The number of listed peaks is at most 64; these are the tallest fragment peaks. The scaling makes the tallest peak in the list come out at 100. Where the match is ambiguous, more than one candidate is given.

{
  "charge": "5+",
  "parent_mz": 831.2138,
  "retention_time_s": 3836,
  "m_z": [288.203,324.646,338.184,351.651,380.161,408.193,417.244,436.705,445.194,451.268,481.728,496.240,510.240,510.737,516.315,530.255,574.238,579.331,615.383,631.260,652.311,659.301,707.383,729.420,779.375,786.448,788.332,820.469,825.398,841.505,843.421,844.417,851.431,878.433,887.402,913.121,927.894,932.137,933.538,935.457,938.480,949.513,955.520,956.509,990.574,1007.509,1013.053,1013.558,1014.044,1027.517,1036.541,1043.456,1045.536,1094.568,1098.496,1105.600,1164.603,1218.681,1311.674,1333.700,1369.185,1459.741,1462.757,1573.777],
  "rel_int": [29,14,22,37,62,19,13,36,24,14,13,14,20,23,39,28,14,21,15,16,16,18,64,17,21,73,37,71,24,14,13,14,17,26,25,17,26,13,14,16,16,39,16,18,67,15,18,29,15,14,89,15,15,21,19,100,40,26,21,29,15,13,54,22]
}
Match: [+57.0215]-HPDSHQLFIGNLPHEVDKSELKDFFQSYGNVVELR [very weak]; alternatively HPDSH[+57.0215]QLFIGNLPHEVDKSELKDFFQSYGNVVELR [very weak]; alternatively H[+57.0215]PDSHQLFIGNLPHEVDKSELKDFFQSYGNVVELR [very weak]
Neutral mass: 4151.033 Da
Identified fragments (first sequence): 1036.541 (y9+), 786.448 (y7+), 380.161 (b6++), 1164.603 (y10+), 949.513 (y8+), 516.315 (y4+), 436.705 (b7++), 288.203 (y2+), 510.737 (b8++ isotope), 1573.777 (y13+), 1311.674 (y11+), 510.240 (b8++), 729.420 (y6+), 851.431 (y14++), 652.311 (b11++), 631.260 (b5+), 615.383 (y5+), 1007.509 (y26+++), 417.244 (y3+)

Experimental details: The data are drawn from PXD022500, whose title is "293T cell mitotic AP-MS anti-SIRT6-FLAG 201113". Sample species: Homo sapiens. Sample conditions: strain: HEK293T; material: cells; treatment: paclitaxel (mitotic arrest); time: mitosis; medium: DMEM with 10% fetal bovine serum; extract: anti-FLAG immunoprecipitation, in-gel digest. The sample was digested using trypsin. The instrument was Q Exactive HF, and the fragmentation method was HCD.